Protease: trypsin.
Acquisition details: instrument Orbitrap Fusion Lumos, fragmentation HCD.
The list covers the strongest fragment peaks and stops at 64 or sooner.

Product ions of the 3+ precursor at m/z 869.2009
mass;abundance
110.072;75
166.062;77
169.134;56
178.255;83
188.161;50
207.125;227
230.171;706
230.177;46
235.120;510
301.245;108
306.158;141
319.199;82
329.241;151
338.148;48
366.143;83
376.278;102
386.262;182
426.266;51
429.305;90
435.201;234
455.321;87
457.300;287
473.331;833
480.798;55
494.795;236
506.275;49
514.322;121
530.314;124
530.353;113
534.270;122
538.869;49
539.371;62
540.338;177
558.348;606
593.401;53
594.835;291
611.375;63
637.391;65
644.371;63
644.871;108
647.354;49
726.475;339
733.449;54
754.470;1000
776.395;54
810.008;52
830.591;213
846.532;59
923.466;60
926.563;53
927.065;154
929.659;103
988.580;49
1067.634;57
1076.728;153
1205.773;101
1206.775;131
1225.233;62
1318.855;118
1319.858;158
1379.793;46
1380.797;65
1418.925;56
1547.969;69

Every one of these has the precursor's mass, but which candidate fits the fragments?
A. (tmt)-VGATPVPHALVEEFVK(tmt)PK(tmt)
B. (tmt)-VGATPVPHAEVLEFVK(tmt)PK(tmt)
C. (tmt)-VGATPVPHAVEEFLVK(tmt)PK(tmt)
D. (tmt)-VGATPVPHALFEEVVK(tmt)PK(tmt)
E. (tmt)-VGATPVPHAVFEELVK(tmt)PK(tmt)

B = (tmt)-VGATPVPHAEVLEFVK(tmt)PK(tmt). Match counts for b and y ions: 16 for A, 19 for B, 15 for C, 13 for D and 13 for E.

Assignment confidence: 0.99
Matched peaks:
110.07 → immonium H
207.13 → int. PH-CO
230.17 → cleaved tag
235.12 → int. PH
301.25 → a(1)
306.16 → int. PHA
329.24 → b(1)
338.15 → int. HAE
376.28 → y(1)
386.26 → b(2)
429.31 → a(3)
435.20 → int. PHAE
455.32 → y(2)-H2O
457.30 → b(3)
473.33 → y(2)
494.80 → b(8)++
530.31 → b(9)++
530.35 → y(5)-NH3++
534.27 → int. PHAEV
538.87 → y(5)++
539.37 → y(5)++ 13C
540.34 → b(4)-H2O
558.35 → b(4)
594.84 → b(10)++
637.39 → b(5)-H2O
644.37 → b(11)++
647.35 → int. PHAEVL
726.48 → a(6)
733.45 → int. EFVK(tmt)
754.47 → b(6)
830.59 → y(3)
926.56 → y(12)++
929.66 → y(4)
988.58 → b(8)
1076.73 → y(5)
1205.77 → y(6)
1206.78 → y(6) 13C
1318.86 → y(7)
1319.86 → y(7) 13C